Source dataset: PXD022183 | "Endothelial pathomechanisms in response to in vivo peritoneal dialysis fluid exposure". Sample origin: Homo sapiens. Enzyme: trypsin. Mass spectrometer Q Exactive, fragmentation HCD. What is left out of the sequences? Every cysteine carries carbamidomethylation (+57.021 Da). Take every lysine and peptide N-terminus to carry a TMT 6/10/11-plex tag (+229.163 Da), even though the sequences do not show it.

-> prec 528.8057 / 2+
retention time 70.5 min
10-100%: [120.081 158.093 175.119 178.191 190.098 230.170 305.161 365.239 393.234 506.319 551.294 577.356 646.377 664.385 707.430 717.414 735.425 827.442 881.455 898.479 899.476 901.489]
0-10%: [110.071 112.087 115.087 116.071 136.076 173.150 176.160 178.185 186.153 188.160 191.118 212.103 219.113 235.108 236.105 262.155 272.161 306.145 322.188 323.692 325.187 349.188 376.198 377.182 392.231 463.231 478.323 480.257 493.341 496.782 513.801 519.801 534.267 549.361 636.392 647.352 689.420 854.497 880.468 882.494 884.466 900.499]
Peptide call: YIASAFR
Certainty: 99%
Chemical formula: C47[13C]4H78N11[15N]O12 | Calculated mass: 1055.5967 Da | Share of listed intensity explained: 66% | Bond coverage: 6 of 6 | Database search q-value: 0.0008 | Measured neutral mass: 1055.597 Da | Termini: one end was not made by the enzyme
Assignments:
- 664.39: b4
- 175.12: y1
- 230.17: intact tag
- 120.08: imm. F
- 735.43: b5
- 393.23: b1
- 577.36: b3
- 305.16: y2-NH3
- 506.32: b2
- 646.38: b4-H2O
- 158.09: y1-NH3
- 551.29: y5
- 717.41: b5-H2O
- 365.24: a1
- 707.43: a5
- 376.20: y3-NH3
- 636.39: a4
- 480.26: y4
- 519.80: precursor-H2O^2
- 191.12: internal AF-CO
- 136.08: imm. Y
- 322.19: y2
- 478.32: a2
- 463.23: y4-NH3
- 112.09: imm. R-NH3
- 882.49: b6
- 534.27: y5-NH3
- 854.50: a6
- 219.11: internal AF
- 549.36: a3
- 272.16: internal IAS
- 377.18: internal ASAF
- 306.15: internal SAF
- 647.35: y6-NH3